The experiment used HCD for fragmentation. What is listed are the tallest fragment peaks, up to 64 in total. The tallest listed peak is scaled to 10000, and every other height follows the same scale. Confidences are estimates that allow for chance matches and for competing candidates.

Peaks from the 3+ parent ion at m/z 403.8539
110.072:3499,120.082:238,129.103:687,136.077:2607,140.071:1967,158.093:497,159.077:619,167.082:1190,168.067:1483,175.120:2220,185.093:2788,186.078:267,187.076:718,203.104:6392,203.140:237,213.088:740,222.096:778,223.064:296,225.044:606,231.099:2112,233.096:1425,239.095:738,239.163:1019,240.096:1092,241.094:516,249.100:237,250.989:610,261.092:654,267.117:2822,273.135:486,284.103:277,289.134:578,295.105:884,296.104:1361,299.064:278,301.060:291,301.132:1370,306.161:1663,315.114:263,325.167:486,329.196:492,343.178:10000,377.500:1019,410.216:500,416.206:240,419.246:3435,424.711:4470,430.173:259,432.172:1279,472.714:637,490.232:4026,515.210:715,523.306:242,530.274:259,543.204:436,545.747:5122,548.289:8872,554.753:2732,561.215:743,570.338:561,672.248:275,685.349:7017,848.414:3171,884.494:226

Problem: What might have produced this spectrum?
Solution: TEMYHEIMR
Confidence in the match: very high, 99%

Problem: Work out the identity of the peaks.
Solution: 343.178 = y5++ | 548.289 = y4 | 685.349 = y5 | 203.104 = a2 | 545.747 = y8-H2O++ | 424.711 = y6++ | 490.232 = y7++ | 110.072 = immonium H | 419.246 = y3 | 848.414 = y6 | 554.753 = y8++ | 136.077 = immonium Y | 175.120 = y1 | 231.099 = b2 | 306.161 = y2 | 233.096 = EM-CO internal | 301.132 = YH internal | 432.172 = MYH internal | 561.215 = EMYH internal | 213.088 = b2-H2O | 261.092 = EM internal | 289.134 = y2-NH3 | 158.093 = y1-NH3 | 273.135 = YH-CO internal | 430.173 = YHE internal | 530.274 = y4-H2O

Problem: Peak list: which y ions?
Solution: y1, y2, y3, y4, y5, y6, y7 and y8.